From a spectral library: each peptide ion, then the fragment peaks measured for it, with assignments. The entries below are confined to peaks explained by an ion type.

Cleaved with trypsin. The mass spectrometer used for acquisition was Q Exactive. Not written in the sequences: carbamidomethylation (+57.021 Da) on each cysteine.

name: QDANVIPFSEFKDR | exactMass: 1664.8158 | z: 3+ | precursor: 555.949
Peak m/z	I [%]	Ion
1025.509	100	y8
120.081	53	immonium F
781.383	47	y6
175.119	43	y1
928.450	40	y7
511.218	21	b5-NH3
565.310	20	y4
510.231	18	b5-H2O
186.088	17	int(AN)
411.165	17	b4-H2O
216.098	16	a2
412.152	13	b4-NH3
186.124	12	int(NV-CO)
185.165	11	int(VI-CO)
102.056	10	immonium E
159.078	9	int(DA-CO)
214.119	9	int(NV)
101.072	7	a1
187.071	7	int(DA)
244.093	7	b2
226.082	6	b2-H2O
298.104	6	b3-NH3
1007.505	5	y8-H2O
418.242	5	y3
213.160	5	int(VI)
276.169	5	int(FK)
158.093	5	y1-NH3
694.349	5	y5
290.147	4	y2
315.130	4	b3
429.173	4	b4
301.115	4	int(DAN)
227.066	3	b2-NH3
P(correct): 99%

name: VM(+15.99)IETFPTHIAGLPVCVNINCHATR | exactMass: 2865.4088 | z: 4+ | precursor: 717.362
Peak m/z	I [%]	Ion
247.111	100	b2
110.072	92	immonium H
758.338	78	y6
985.464	73	y8
1440.666	72	y12
1084.519	66	y9
133.043	60	immonium C(cam)
120.081	40	immonium F
871.417	33	y7
183.113	29	b2-CH4SO
357.159	22	int(PVC)
175.119	20	y1
347.203	15	y3
102.055	14	immonium E
968.438	13	y8-NH3
484.262	13	y4
360.196	13	b3
1227.542	11	y10-NH3
1343.640	11	y11
577.309	10	int(PTHIAG)
712.325	10	y12-NH3^2
P(correct): 99%

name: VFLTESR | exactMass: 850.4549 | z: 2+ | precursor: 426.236
Peak m/z	I [%]	Ion
120.081	100	immonium F
605.328	64	y5
219.150	46	a2
262.152	32	y2
492.242	30	y4
752.397	22	y6
175.120	16	y1
247.145	12	b2
245.125	11	y2-NH3
158.093	11	y1-NH3
197.130	7	int(LT-H2O)
203.104	6	int(TE-CO)
233.166	6	int(FL-CO)
391.197	5	y3
587.316	5	y5-H2O
231.099	4	int(TE)
215.140	3	int(LT)
475.219	3	y4-NH3
112.088	3	immonium R-NH3
187.145	3	int(LT-CO)
261.160	2	int(FL)
374.170	2	y3-NH3
474.237	2	y4-H2O
244.142	2	y2-H2O
318.129	1	int(TES)
734.379	1	y6-H2O
P(correct): 99%

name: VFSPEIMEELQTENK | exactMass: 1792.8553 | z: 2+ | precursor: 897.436
Peak m/z	I [%]	Ion
227.103	100	int(PE)
219.149	97	a2
120.081	87	immonium F
1121.515	82	y9
247.144	60	b2
990.473	54	y8
314.134	53	int(SPE)
340.187	46	int(PEI)
491.247	46	y4
199.108	44	int(PE-CO)
1234.602	33	y10
261.155	32	y2
185.092	31	int(SP)
732.397	28	y6
129.102	26	y1-H2O
102.055	26	immonium E
861.437	25	y7
619.309	23	y5
157.098	17	int(SP-CO)
427.220	17	int(SPEI)
503.215	17	int(EIME)
296.124	15	int(SPE-H2O)
390.133	15	int(MEE)
602.276	15	y5-NH3
372.184	15	y3-H2O
244.129	13	y2-NH3
334.176	12	b3
261.090	12	int(ME)
235.108	11	int(FS)
471.227	9	int(PEIM)
390.198	9	y3
600.271	8	int(PEIME)
1547.718	8	y13
1345.633	8	y11-H2O
231.097	7	int(TE)
259.093	7	int(EE)
147.113	7	y1
167.082	6	int(SP-H2O)
242.150	6	int(LQ)
972.455	5	y8-H2O
P(correct): 99%